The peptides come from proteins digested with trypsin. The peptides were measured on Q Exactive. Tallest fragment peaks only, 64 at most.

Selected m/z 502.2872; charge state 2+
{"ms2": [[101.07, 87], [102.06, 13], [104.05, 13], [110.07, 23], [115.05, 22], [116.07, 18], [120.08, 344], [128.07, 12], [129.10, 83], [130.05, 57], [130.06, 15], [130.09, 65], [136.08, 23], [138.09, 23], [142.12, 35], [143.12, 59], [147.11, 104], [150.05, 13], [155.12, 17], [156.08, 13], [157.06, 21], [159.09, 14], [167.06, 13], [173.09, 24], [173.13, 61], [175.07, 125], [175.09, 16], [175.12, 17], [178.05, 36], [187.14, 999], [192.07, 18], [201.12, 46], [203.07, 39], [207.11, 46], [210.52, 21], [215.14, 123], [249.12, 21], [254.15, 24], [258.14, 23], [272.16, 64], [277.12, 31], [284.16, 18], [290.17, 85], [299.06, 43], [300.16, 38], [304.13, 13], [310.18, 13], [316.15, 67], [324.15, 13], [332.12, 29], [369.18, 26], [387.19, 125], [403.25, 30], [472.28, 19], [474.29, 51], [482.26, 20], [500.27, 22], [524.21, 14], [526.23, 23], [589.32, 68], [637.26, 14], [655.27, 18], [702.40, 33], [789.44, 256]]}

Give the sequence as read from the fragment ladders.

The 2+ precursor ion, m/z 502.2872, has neutral mass 1002.560 Da.

y series from the C-terminal end, starting value H2O + H+ (19.018):
y1 147.11: +128.09 = K
y2 290.17: +143.06 = E(+14.02)
y3 403.25: +113.08 = L/I
y4 474.29: +71.04 = A
y5 589.32: +115.03 = D
y6 702.40: +113.08 = L/I
y7 789.44: +87.04 = S
Step from the final y ion to the whole peptide (MH+): 214.13 = a gap consistent with L/I + T

Combined: (214.13 Da)SLDALE[+14.0157]K. These steps give only the mass of each gap. Leu and Ile weigh the same, so both are written L.

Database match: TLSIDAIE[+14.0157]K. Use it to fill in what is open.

The gap of 214.13 is TL, calculated 214.132.
Its calculated mass is 1002.560 Da, and the precursor gives 1002.560.

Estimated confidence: good
Peaks accounted for:
129.10	y1-18
130.09	y1-17
147.11	y1
173.13	LS-28 internal
187.14	a2
201.12	LS internal
215.14	b2
272.16	y2-18
284.16	b3-18
290.17	y2
300.16	IDA internal
316.15	SID internal
387.19	SIDA internal
403.25	y3
474.29	y4
589.32	y5
702.40	y6
789.44	y7